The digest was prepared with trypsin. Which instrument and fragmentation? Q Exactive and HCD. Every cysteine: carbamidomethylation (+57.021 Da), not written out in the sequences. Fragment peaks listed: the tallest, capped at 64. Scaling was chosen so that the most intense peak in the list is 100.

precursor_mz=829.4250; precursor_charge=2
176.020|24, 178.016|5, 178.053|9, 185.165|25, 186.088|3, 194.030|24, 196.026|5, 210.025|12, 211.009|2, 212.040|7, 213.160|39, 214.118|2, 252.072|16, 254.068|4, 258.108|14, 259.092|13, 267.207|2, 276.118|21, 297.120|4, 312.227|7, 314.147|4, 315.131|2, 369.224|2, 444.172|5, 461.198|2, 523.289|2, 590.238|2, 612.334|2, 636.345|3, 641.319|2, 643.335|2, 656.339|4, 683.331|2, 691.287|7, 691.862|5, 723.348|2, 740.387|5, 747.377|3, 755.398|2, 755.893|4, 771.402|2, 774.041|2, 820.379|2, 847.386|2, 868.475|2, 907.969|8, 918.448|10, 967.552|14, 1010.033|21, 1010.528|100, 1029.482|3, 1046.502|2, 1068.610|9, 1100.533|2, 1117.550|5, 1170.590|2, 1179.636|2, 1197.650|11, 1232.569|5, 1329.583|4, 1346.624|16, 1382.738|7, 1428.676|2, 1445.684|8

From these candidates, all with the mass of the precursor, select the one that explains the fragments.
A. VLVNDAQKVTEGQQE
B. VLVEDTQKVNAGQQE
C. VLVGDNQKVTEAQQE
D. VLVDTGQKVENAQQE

Chosen: A (VLVNDAQKVTEGQQE). Tally of matched b and y ions: 22 for A, 11 for B, 9 for C and 9 for D.

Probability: 99%
Peaks accounted for: 185.17 a(2); 186.09 int GQ; 213.16 b(2); 214.12 int VN; 258.11 y(2)-H2O; 259.09 y(2)-NH3; 276.12 y(2); 312.23 b(3); 314.15 int GQQ; 315.13 int DAQ; 444.17 y(4)-NH3; 461.20 y(4); 523.29 b(5)-H2O; 590.24 y(5); 612.33 b(6); 691.29 y(6); 691.86 b(13)++; 723.35 y(13)++; 740.39 b(7); 747.38 b(14)-NH3++; 755.89 b(14)++; 868.48 b(8); 918.45 y(8); 967.55 b(9); 1029.48 y(9)-NH3; 1046.50 y(9); 1068.61 b(10); 1100.53 y(10)-NH3; 1117.55 y(10); 1179.64 b(11)-H2O; 1197.65 b(11); 1232.57 y(11); 1329.58 y(12)-NH3; 1346.62 y(12); 1382.74 b(13); 1428.68 y(13)-NH3; 1445.68 y(13)